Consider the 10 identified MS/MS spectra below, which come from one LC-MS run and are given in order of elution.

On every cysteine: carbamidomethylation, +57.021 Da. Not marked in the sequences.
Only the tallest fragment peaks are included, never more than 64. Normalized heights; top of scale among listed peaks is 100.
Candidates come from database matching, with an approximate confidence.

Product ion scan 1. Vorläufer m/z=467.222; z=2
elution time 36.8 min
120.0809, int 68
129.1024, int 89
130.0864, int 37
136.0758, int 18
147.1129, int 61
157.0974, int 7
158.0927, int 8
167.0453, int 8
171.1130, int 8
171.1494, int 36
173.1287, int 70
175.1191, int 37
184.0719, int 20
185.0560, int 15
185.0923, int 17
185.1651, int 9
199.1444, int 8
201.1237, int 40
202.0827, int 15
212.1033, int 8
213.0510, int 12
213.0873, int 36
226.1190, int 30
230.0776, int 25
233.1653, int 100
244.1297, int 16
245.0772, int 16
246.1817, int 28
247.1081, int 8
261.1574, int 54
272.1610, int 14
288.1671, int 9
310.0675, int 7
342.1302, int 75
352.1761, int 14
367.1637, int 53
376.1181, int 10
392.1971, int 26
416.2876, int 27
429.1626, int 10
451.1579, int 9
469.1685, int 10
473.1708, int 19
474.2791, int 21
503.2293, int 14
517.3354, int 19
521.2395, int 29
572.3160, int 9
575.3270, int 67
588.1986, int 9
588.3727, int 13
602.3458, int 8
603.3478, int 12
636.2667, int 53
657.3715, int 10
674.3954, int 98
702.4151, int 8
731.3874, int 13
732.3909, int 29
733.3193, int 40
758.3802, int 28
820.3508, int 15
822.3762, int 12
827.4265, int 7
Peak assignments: y1 +K at 147.1129, y2 +N at 261.1574, y3 +M at 392.1971, y4 +E at 521.2395, y5 +D at 636.2667, y6 +P at 733.3193, y6++ at 367.1637, y7 +S at 820.3508, b2 +IS at 201.1237, y1-H2O at 129.1024, y1-NH3 at 130.0864, y2-NH3 at 244.1297, y4-H2O at 503.2293, a2 at 173.1287, internal PDE at 342.1302, internal DEM at 376.1181, internal SPDE at 429.1626, internal PDEM at 473.1708
Possible peptides:
1. ISPDEMNK (prob. 99%)
Protein: ATP synthase gamma chain (atpG, Q8RGE1)

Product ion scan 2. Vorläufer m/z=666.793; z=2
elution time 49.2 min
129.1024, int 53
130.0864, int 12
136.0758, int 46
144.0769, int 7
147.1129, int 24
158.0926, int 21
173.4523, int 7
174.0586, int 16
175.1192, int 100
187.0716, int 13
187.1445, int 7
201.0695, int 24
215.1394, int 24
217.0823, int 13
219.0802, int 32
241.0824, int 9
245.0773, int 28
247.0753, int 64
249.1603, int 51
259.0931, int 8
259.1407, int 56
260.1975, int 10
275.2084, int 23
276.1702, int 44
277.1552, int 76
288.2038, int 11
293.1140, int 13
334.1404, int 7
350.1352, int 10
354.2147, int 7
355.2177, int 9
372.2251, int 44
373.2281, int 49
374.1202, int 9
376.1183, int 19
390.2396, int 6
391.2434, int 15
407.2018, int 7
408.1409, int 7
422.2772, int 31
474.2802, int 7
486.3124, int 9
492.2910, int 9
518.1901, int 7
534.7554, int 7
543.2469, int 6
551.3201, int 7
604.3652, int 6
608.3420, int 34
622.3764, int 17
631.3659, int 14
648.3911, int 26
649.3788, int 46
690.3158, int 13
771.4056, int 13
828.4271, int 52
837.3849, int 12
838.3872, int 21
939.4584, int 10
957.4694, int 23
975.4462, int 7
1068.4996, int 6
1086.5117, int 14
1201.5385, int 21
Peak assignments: y1 +K at 147.1129, y2 +K at 275.2084, y3 +F at 422.2772, y4 +E at 551.3201, y5 +G at 608.3420, y6 +Y at 771.4056, y7 +G at 828.4271, y8 +E at 957.4694, y9 +E at 1086.5117, y10 +D at 1201.5385, b2 +MD at 247.0753, b3 +E at 376.1183, y1-H2O at 129.1024, y1-NH3 at 130.0864, y8-H2O at 939.4584, y9-H2O at 1068.4996, y9-H2O++ at 534.7554, a2 at 219.0802, internal GEF at 334.1404, internal EGY at 350.1352, internal DEE at 374.1202, imm Y at 136.0758
Possible peptides:
1. MDEEGYGEFKK (prob. 99%)
Protein: Multifunctional fusion protein (msrB, D5RDT2)

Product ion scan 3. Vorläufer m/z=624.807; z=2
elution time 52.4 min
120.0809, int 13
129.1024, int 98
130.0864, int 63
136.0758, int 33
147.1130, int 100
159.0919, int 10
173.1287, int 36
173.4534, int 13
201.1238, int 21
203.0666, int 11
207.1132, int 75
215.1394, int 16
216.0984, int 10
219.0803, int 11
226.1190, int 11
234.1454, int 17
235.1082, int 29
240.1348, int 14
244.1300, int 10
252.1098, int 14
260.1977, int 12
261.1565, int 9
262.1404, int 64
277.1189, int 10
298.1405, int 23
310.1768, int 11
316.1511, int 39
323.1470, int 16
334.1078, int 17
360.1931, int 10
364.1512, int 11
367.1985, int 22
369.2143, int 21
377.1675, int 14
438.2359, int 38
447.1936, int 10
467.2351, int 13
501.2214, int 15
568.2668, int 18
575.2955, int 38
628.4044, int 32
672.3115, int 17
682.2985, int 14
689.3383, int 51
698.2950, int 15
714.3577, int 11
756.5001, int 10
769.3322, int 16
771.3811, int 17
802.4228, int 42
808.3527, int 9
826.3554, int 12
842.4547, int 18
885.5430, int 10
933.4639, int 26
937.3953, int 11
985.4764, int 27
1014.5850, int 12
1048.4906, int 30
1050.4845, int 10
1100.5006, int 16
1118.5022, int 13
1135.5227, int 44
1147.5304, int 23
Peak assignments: y1 +K at 147.1130, y2 +Y at 310.1768, y3 +G at 367.1985, y4 +A at 438.2359, y5 +H at 575.2955, y6 +N at 689.3383, y7 +L at 802.4228, y8 +M at 933.4639, y8++ at 467.2351, y9 +D at 1048.4906, y10 +S at 1135.5227, y10++ at 568.2668, b2 +IS at 201.1238, b3 +D at 316.1511, b4 +M at 447.1936, y1-H2O at 129.1024, y1-NH3 at 130.0864, y6-NH3 at 672.3115, y10-NH3 at 1118.5022, b3-H2O at 298.1405, a2 at 173.1287, internal SD at 203.0666, internal NH at 252.1098, internal NHA at 323.1470, internal SDM at 334.1078, imm Y at 136.0758
Possible peptides:
1. ISDMLNHAGYK (prob. 99%)
Protein: UDP-N-acetylmuramoylalanine--D-glutamate ligase (murD, Q8RDQ1)
Likely also present: NEM(+15.99)VTHPLEEACSVDK (3+, m/z 625.61): y2 at 262.1404, y7 at 808.3527, y8 at 937.3953, y9 at 1050.4845, y10 at 1147.5304

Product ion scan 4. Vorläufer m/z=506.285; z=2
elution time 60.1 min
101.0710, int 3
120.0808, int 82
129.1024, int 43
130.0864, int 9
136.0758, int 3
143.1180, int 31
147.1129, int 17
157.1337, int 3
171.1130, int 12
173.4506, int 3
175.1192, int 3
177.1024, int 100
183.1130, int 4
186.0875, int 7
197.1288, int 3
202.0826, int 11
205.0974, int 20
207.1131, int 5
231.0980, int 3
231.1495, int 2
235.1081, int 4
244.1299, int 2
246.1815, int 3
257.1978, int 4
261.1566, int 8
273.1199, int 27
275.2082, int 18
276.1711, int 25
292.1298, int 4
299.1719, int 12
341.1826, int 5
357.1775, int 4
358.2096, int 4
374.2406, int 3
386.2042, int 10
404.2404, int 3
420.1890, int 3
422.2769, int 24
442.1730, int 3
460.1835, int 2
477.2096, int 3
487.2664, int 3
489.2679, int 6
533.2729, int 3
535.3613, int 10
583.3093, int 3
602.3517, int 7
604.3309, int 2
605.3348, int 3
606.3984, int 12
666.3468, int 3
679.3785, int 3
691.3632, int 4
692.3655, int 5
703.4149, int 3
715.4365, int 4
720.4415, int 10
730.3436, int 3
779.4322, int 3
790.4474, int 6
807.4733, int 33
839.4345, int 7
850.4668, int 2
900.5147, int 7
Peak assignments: y1 +K at 147.1129, y2 +K at 275.2082, y3 +F at 422.2769, y4 +I at 535.3613, y5 +A at 606.3984, y6 +N at 720.4415, y7 +S at 807.4733, y7++ at 404.2404, b2 +GF at 205.0974, b3 +S at 292.1298, b5 +NA at 477.2096, y1-H2O at 129.1024, y1-NH3 at 130.0864, y2-H2O at 257.1978, y6-NH3 at 703.4149, y7-NH3 at 790.4474, b5-NH3 at 460.1835, a2 at 177.1024, internal NA at 186.0875, internal SN at 202.0826, internal FS-CO at 207.1131, internal FS at 235.1081, internal SNA at 273.1199, internal FK at 276.1711, internal NAI at 299.1719, internal SNAI at 386.2042, internal FSNA at 420.1890, imm F at 120.0808
Possible peptides:
1. GFSNAIFKK (prob. 99%)
Protein: Large ribosomal subunit protein uL15 (rplO, Q8RIH5)

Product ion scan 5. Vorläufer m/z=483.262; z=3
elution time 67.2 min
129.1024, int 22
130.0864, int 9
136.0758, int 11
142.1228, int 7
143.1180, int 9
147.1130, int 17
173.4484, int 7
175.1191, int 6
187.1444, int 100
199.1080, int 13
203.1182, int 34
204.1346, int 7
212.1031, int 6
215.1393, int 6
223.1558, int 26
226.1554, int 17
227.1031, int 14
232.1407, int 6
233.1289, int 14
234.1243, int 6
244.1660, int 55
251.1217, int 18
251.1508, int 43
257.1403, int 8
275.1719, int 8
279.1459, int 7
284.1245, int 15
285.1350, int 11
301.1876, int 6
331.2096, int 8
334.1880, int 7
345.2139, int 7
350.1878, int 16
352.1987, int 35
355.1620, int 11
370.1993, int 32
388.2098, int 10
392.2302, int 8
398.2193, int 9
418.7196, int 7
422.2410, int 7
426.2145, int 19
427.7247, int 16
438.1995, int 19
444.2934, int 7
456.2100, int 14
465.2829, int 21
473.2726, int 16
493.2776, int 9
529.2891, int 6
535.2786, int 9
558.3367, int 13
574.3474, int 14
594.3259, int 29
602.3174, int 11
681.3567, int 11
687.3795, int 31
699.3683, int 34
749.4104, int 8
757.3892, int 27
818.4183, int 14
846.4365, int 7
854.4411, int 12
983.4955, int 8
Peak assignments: y1 +K at 147.1130, y2 +P at 244.1660, y3 +T at 345.2139, y5 +GA at 473.2726, y6 +E at 602.3174, y7 +P at 699.3683, y7++ at 350.1878, y8 +F at 846.4365, y9 +H at 983.4955, b2 +TI at 215.1393, b3 +H at 352.1987, b4 +L at 465.2829, b6 +HF at 749.4104, y1-H2O at 129.1024, y1-NH3 at 130.0864, y2-H2O at 226.1554, y7-H2O at 681.3567, b3-H2O at 334.1880, a2 at 187.1444, internal PEG at 284.1245, internal PEGA at 355.1620, internal HLH at 388.2098, internal LHF at 398.2193, internal PEGAT at 456.2100, internal HLHF at 535.2786
Possible peptides:
1. TIHLHFPEGATPK (prob. 99%)
Protein: Lon protease (lon, Q8RHK0)
Likely also present: FMENIVGR (2+, m/z 483.25): y1 at 175.1191, y2 at 232.1407, y3 at 331.2096, y4 at 444.2934, y5 at 558.3367, y6 at 687.3795, y7 at 818.4183

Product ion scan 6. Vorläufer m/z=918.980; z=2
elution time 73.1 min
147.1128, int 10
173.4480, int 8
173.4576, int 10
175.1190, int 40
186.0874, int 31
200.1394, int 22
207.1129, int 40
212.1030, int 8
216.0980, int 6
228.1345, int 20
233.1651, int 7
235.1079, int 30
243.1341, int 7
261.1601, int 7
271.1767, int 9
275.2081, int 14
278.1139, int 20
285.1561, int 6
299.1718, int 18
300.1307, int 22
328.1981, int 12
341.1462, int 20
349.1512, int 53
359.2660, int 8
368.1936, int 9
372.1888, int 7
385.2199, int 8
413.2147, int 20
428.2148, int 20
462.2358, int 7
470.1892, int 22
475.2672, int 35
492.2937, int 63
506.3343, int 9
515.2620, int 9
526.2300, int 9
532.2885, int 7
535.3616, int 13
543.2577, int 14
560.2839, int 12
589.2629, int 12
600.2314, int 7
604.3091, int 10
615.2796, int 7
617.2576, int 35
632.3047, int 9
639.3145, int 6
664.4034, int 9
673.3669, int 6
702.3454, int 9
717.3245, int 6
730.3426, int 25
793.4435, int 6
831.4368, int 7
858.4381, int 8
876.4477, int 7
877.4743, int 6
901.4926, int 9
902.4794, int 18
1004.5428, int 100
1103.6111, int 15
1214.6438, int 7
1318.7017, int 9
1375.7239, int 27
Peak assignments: y1 +K at 147.1128, y2 +K at 275.2081, y4 +FI at 535.3616, y5 +E at 664.4034, y6 +E at 793.4435, y8 +PN at 1004.5428, y9 +V at 1103.6111, y11 +SQ at 1318.7017, y12 +G at 1375.7239, b2 +AY at 235.1079, b3 +N at 349.1512, b4 +L at 462.2358, y10-NH3 at 1214.6438, b6-NH3 at 589.2629, b7-NH3 at 717.3245, a2 at 207.1129, internal NLG at 285.1561, internal PNE at 341.1462, internal NLGS at 372.1888, internal PNEE at 470.1892, internal PNEEF at 617.2576, internal PNEEFI at 730.3426
Possible peptides:
1. AYNLGSQVPNEEFIKK (prob. 99%)
Protein: Lysine 5,6-aminomutase beta subunit (FN1862, Q8RHX8)

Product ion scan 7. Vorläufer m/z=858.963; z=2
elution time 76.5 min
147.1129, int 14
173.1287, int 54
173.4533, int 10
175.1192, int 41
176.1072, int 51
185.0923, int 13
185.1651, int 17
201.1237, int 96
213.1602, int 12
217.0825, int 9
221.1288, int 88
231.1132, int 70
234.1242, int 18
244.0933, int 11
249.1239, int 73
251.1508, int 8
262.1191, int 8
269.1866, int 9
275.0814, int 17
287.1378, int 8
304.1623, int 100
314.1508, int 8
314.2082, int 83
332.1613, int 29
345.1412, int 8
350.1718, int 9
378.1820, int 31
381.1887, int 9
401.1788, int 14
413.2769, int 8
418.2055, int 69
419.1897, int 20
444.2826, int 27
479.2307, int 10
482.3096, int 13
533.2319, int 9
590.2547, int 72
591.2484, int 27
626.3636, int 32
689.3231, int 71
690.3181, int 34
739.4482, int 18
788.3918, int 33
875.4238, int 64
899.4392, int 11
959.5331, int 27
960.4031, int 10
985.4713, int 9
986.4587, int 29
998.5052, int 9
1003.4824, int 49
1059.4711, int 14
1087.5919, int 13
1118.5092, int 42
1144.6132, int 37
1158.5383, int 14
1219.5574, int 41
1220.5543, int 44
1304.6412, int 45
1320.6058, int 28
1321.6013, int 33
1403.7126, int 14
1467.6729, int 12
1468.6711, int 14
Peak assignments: y1 +K at 147.1129, y4 +HVV at 482.3096, y6 +GS at 626.3636, y7 +I at 739.4482, y9 +GY at 959.5331, y11 +GA at 1087.5919, y12 +G at 1144.6132, y13 +C at 1304.6412, y14 +V at 1403.7126, b2 +SI at 201.1237, b3 +L at 314.2082, b4 +V at 413.2769, a2 at 173.1287, internal CGG at 275.0814, internal GSHV at 381.1887
Possible peptides:
1. SILVCGGAGYIGSHVVK (prob. 99%)
Protein: UDP-glucose 4-epimerase (galE, D5RCY1)
Likely also present: FTFTTDQSVVGDNER (2+, m/z 858.40): y1 at 175.1192, b2 at 249.1239, y2 at 304.1623, y3 at 418.2055, y4 at 533.2319, y5 at 590.2547, y6 at 689.3231, y7 at 788.3918, y8 at 875.4238, y9 at 1003.4824, y10 at 1118.5092, y11 at 1219.5574, y12 at 1320.6058, y13 at 1467.6729

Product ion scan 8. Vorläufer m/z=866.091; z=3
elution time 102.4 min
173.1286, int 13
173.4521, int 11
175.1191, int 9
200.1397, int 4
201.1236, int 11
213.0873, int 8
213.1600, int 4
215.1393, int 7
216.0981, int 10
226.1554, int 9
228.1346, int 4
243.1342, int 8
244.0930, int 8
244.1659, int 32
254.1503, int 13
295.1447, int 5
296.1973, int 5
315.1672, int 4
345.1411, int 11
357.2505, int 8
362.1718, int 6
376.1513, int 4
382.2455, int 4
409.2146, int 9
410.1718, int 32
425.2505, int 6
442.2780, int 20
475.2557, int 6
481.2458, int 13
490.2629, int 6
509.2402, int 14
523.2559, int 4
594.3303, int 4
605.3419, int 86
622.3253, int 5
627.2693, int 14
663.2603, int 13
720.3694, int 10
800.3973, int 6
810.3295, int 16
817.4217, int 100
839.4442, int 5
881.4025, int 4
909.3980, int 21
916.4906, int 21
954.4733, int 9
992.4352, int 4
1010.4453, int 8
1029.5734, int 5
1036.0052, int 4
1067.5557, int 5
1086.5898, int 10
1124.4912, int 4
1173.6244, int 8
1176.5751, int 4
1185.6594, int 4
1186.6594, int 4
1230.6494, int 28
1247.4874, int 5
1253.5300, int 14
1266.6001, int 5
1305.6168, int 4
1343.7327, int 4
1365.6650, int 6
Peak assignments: y1 +R at 175.1191, y4 +PLG at 442.2780, y5 +Y at 605.3419, y6 +D at 720.3694, y7 +P at 817.4217, y7++ at 409.2146, y8 +V at 916.4906, y9 +L at 1029.5734, y10 +G at 1086.5898, y11 +S at 1173.6244, y12 +G at 1230.6494, y13 +I at 1343.7327, b5 at 663.2603, b6 +F at 810.3295, b7 +V at 909.3980, b8 +T at 1010.4453, b9 +N at 1124.4912, b10 +E at 1253.5300, b10++ at 627.2693, y4-NH3 at 425.2505, y7-NH3 at 800.3973, b8-H2O at 992.4352, a7 at 881.4025, internal VT-CO at 173.1286, internal VT at 201.1236, internal PD at 213.0873, internal LV at 213.1600, internal EI-CO at 215.1393, internal TN at 216.0981, internal EI at 243.1342, internal NE at 244.0930, internal VTN at 315.1672, internal TNE at 345.1411, internal PDY at 376.1513
Possible peptides:
1. KCDCVFVTNEIGSGLVPDYPLGR (prob. 99%)
Protein: Bifunctional adenosylcobalamin biosynthesis protein CobU (HMPREF0397_1589, D5REF4)

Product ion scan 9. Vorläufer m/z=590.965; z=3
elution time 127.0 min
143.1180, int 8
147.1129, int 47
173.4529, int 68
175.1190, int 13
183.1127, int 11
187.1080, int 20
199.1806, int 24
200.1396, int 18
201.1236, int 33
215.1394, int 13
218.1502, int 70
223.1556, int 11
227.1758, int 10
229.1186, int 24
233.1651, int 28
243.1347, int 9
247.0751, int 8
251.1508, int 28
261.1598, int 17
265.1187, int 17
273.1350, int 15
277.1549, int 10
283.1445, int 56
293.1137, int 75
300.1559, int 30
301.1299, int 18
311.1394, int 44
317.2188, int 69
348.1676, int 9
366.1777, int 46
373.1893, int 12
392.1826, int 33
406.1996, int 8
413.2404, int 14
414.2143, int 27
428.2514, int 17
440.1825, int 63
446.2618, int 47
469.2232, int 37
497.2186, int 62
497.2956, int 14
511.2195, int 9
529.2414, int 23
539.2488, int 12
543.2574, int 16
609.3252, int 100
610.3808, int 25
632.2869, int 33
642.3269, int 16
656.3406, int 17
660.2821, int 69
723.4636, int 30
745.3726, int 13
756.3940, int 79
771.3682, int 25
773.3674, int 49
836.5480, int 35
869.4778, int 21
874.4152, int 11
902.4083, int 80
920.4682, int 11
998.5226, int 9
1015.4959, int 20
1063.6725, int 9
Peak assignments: y1 +K at 147.1129, y2 +A at 218.1502, y3 +V at 317.2188, y4 +E at 446.2618, y5 +Y at 609.3252, y6 +F at 756.3940, y7 +I at 869.4778, y8 +E at 998.5226, b2 +MD at 247.0751, b4 +LH at 497.2186, b5 +Y at 660.2821, b6 +L at 773.3674, b7 +E at 902.4083, b8 +I at 1015.4959, y2-H2O at 200.1396, y2-NH3 at 201.1236, y4-H2O at 428.2514, a4 at 469.2232, a5 at 632.2869, a6 at 745.3726, a7 at 874.4152, internal LE-CO at 215.1394, internal LH-CO at 223.1556, internal DL at 229.1186, internal IF-CO at 233.1651, internal LE at 243.1347, internal LH at 251.1508, internal IF at 261.1598, internal YE-CO at 265.1187, internal HY-CO at 273.1350, internal YL at 277.1549, internal FY-CO at 283.1445, internal YE at 293.1137, internal EVA at 300.1559, internal HY at 301.1299, internal FY at 311.1394, internal DLH at 366.1777, internal YEV at 392.1826, internal YLE at 406.1996, internal LHY at 414.2143, internal FYE at 440.1825, internal DLHY at 529.2414, internal FYEV at 539.2488, internal HYLE at 543.2574
Possible peptides:
1. MDLHYLEIFYEVAK (prob. 99%)
Protein: LysR family transcriptional regulator (PSR69_03475, A0AAX3MCG5)

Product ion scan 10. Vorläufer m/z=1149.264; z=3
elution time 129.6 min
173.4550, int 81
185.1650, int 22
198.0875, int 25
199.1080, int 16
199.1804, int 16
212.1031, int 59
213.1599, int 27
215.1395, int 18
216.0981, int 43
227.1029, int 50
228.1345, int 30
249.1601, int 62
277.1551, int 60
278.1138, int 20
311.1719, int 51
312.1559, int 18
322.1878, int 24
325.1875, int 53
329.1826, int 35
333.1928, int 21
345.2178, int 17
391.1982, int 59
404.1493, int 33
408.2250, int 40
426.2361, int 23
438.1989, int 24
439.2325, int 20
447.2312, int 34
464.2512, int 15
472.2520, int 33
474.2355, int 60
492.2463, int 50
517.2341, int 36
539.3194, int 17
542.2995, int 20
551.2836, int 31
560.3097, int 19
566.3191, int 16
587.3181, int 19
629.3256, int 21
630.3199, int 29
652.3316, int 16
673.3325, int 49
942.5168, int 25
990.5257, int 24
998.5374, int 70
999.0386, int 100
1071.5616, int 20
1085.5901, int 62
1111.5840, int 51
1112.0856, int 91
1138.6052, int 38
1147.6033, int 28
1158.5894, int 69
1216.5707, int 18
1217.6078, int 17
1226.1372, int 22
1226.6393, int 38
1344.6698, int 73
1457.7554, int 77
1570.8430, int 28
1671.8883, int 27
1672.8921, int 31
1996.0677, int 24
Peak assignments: y2 +WK at 333.1928, y3 +N at 447.2312, y5 +PE at 673.3325, y7 +RL at 942.5168, y8 +E at 1071.5616, y9 +S at 1158.5894, y10 +W at 1344.6698, y11 +L at 1457.7554, y12 +I at 1570.8430, y13 +T at 1671.8883, y16 +PNL at 1996.0677, y16++ at 998.5374, y18++ +PE at 1111.5840, y21++ +GTA at 1226.1372, b2 +YL at 277.1551, b3 +N at 391.1982, b4 +T at 492.2463, b4-H2O at 474.2355, b5-H2O at 587.3181, a2 at 249.1601, a4 at 464.2512, internal NT-H2O at 198.0875, internal PE-CO at 199.1080, internal PN at 212.1031, internal TL at 215.1395, internal NT at 216.0981, internal PE at 227.1029, internal LN at 228.1345, internal YN at 278.1138, internal LNT-H2O at 311.1719, internal PNL at 325.1875, internal LNT at 329.1826, internal PNLT at 426.2361, internal PEPN at 438.1989, internal PNLTI at 539.3194, internal PEPNL at 551.2836, internal PEPNLT at 652.3316, y16++ isotope at 999.0386, y18++ isotope at 1112.0856, y21++ isotope at 1226.6393, y13 isotope at 1672.8921
Possible peptides:
1. YLNTLYNLGTAPEPNLTILWSERLPENWK (prob. 99%)
Protein: Formate acetyltransferase (pflB, D5RDZ7)

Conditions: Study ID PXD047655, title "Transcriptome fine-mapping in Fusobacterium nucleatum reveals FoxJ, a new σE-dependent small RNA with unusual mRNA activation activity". Source organism: Fusobacterium nucleatum subsp. nucleatum ATCC 23726. Recorded for this sample: strain: ATCC 23726; material: cells; genome: NZ_CP028109.1. Digestion: trypsin. Mass spectrometer Orbitrap Fusion, fragmentation HCD.